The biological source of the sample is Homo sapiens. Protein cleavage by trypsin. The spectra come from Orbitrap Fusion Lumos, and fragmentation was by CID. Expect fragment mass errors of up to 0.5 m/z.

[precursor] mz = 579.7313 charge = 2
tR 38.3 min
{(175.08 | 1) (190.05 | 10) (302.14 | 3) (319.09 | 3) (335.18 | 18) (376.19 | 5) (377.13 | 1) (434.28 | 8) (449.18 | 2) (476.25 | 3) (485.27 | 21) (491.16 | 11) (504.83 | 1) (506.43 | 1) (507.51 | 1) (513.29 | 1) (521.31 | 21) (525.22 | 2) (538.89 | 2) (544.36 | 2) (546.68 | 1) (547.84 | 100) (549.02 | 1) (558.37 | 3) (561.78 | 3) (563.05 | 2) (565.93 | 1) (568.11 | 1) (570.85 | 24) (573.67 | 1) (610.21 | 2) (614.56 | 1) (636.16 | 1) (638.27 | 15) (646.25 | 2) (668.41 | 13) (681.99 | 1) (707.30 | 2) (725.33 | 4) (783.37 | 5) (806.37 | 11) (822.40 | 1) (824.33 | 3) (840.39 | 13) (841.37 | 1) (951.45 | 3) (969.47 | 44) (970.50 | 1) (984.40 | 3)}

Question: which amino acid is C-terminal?
R, that is, arginine.

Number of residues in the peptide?
It contains 9 residues.

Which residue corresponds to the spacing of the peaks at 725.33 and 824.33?
The gap equals 99.00 and corresponds to valine (V), which has a residue mass of 99.07.

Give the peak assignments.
{"y2+": 335.18, "y3+": 434.28, "y4+": 521.31, "y5+": 668.41, "y6+": 783.37, "y7+": 840.39, "y8+": 969.47, "y8++": 485.27, "b1+": 190.05, "b2+": 319.09, "b3+": 376.19, "b4+": 491.16, "b5+": 638.27, "b6+": 725.33, "b7+": 824.33, "b8+": 984.40, "y8-H2O+": 951.45, "y8-H2O++": 476.25, "b2-NH3+": 302.14, "b6-H2O+": 707.30, "b7-H2O+": 806.37, "a5+": 610.21, "precursor-H2O++": 570.85, "b3+ isotope": 377.13, "y7+ isotope": 841.37, "y8+ isotope": 970.50}

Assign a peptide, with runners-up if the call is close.
(ac)-M(ox)EGDFSVC(cam)R (confidence 99%)